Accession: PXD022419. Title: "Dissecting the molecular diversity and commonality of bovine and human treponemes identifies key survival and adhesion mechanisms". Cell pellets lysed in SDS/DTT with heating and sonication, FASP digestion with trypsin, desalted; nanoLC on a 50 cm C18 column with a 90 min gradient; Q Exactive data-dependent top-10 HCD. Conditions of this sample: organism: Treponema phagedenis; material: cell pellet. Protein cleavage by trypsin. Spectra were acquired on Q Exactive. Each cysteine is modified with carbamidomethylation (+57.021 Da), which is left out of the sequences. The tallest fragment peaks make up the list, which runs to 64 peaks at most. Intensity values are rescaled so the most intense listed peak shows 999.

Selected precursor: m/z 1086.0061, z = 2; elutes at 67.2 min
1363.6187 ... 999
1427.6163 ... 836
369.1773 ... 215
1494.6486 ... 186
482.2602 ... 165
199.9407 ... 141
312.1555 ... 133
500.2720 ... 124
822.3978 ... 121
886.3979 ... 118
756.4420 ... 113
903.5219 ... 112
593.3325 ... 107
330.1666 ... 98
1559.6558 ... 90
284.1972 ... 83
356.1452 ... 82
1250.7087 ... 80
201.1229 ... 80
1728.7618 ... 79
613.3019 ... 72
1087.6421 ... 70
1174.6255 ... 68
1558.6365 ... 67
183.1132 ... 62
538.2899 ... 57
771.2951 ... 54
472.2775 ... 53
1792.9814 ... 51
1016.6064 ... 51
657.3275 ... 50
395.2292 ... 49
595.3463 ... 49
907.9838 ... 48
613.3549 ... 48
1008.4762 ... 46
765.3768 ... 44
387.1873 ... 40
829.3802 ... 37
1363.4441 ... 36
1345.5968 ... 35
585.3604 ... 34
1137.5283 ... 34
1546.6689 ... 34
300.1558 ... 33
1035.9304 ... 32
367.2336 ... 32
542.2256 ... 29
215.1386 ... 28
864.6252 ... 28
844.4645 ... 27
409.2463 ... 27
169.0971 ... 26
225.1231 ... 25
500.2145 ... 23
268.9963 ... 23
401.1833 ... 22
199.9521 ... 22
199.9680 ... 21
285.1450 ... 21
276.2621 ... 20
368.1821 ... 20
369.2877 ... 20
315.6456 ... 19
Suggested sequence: LSELGLMPEEWGGDTM(ox)YVK
Conf.: confident, 99%
Elemental formula: C96H147N21O32S2
Calculated monoisotopic mass: 2169.9962 Da
Matched intensity: 67%
Bonds covered: 10 of 18
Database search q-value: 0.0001
Neutral mass: 2169.998 Da
Peak labels:
183.1132: b2-H2O
201.1229: b2
284.1972: LGL internal
300.1558: ELG internal
312.1555: b3-H2O
330.1666: b3
356.1452: PEE internal
387.1873: SELG internal
409.2463: y3
472.2775: a5
482.2602: b5-H2O
500.2720: b5
542.2256: PEEW internal
585.3604: a6
593.3325: y5-CH4SO
595.3463: b6-H2O
613.3549: b6
657.3275: y5
765.3768: y7-CH4SO
822.3978: y8-CH4SO
829.3802: y7
886.3979: y8
1008.4762: y9-CH4SO
1137.5283: y10-CH4SO
1363.6187: y12-CH4SO
1427.6163: y12
1494.6486: y13-CH4SO
1728.7618: y15